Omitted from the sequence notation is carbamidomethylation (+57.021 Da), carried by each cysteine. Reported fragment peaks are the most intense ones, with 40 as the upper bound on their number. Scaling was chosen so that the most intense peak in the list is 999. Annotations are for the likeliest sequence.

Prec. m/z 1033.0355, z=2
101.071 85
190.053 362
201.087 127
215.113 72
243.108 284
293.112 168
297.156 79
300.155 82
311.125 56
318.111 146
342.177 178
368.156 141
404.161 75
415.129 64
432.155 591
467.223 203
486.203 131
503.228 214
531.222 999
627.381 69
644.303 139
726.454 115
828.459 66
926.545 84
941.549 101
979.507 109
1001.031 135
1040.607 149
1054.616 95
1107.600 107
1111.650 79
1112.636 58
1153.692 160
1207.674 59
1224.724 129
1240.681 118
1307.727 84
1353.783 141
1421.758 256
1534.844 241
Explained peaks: 101.071 -> Q immonium; 190.053 -> b1; 201.087 -> internal AE; 215.113 -> internal QN-CO; 243.108 -> internal QN; 293.112 -> y2-H2O; 300.155 -> internal EVA; 311.125 -> y2; 318.111 -> b2; 342.177 -> internal QNV; 368.156 -> b3-CH4SO; 404.161 -> a3; 415.129 -> b3-NH3; 432.155 -> b3; 467.223 -> b4-CH4SO; 503.228 -> a4; 531.222 -> b4; 644.303 -> b5; 979.507 -> y9; 1001.031 -> precursor-CH4SO(2+); 1107.600 -> y10; 1207.674 -> b11-CH4SO; 1307.727 -> y12; 1421.758 -> y13; 1534.844 -> y14
Interpretation: (ac)-M(ox)QNVINTVKGKALEVAEY [0.99]
Monoisotopic mass: 2064.0561 Da; Precursor error: +0.1 ppm; Explained intensity: 76%; Bonds covered: 9 of 17; Taxon: Homo sapiens

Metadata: Sample: Homo sapiens. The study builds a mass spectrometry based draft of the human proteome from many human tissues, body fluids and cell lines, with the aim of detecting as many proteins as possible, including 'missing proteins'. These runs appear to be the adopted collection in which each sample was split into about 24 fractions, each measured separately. Fragmentation used: HCD.